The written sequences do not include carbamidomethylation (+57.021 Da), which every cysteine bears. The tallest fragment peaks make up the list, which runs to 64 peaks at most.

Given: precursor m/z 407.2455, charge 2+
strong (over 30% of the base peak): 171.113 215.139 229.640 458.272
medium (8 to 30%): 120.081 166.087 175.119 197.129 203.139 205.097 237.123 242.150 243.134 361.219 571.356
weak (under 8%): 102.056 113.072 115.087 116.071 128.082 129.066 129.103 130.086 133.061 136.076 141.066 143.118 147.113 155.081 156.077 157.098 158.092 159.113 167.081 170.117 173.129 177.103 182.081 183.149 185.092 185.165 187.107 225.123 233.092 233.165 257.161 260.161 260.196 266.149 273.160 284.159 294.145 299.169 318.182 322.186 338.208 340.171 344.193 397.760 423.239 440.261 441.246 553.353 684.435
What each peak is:
102.056: a(1)
157.098: PS-CO internal
158.092: y(1)-NH3
159.113: SV-CO internal
167.081: PS-H2O internal
175.119: y(1)
185.092: PS internal
187.107: SV internal
215.139: a(2)
225.123: b(2)-H2O
229.640: y(4)++
243.134: b(2)
257.161: y(2)-NH3
266.149: PSV-H2O internal
284.159: PSV internal
338.208: b(3)-H2O
344.193: y(3)-NH3
361.219: y(3)
440.261: y(4)-H2O
441.246: y(4)-NH3
458.272: y(4)
571.356: y(5)
684.435: y(6)
Candidate peptides:
* ELLPSVR (confidence 98%)
Modifications: none | Intensity explained: 58% | Cleavages seen: 5 of 6 | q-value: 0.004 | Protein: Ferroptosis suppressor protein 1 (AIFM2, Q9BRQ8) | Residues: 183-189

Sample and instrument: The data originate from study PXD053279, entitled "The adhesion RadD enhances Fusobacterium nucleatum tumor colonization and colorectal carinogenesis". The specimen is from Homo sapiens. The peptides result from digestion with trypsin. Mass spectrometer Q Exactive HF, fragmentation HCD.